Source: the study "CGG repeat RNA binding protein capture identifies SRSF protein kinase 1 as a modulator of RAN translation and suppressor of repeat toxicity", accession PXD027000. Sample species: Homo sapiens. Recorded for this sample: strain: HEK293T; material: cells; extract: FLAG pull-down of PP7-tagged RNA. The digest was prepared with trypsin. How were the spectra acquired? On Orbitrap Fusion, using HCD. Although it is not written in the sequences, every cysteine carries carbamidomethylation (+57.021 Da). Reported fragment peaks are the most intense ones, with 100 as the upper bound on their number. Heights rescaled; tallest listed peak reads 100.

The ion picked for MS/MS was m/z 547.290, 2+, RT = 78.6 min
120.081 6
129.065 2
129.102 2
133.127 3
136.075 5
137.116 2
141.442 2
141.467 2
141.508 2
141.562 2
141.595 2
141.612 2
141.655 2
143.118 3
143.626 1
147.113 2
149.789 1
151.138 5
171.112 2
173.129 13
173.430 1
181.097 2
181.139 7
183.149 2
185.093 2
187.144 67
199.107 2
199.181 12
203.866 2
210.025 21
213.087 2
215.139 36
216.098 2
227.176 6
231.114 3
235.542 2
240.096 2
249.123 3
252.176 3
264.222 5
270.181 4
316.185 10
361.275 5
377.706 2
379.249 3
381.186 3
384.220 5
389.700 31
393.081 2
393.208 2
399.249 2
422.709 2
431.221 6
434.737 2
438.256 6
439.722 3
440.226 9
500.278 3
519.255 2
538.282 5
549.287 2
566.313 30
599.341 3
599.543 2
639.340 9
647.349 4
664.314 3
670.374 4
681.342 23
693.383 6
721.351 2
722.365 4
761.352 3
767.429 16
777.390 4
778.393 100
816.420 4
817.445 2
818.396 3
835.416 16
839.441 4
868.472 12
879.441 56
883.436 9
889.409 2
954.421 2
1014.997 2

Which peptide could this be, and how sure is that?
{"TLTPDQWAR(+6)": "99%"}

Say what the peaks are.
mz,ion
171.112,internal-TP-CO
181.097,internal-TP-H2O
181.139,y1
185.093,internal-PD-CO
187.144,a2
199.107,internal-TP
213.087,internal-PD
215.139,b2
252.176,y2
316.185,b3
381.186,y6-NH3^2+
389.700,y6^2+
431.221,y7-H2O^2+
438.256,y3
440.226,y7^2+
538.282,p-H2O^2+
549.287,y4-NH3
566.313,y4
664.314,y5-NH3
681.342,y5
778.393,y6
879.441,y7

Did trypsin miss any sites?
Count: 0.

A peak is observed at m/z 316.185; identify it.
Assignment for m/z 316.185: b3, i.e. the first 3 residues (TLT), charge 1+.

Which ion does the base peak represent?
At m/z 778.393: y6, corresponding to the last 6 residues (PDQWAR), charge 1+.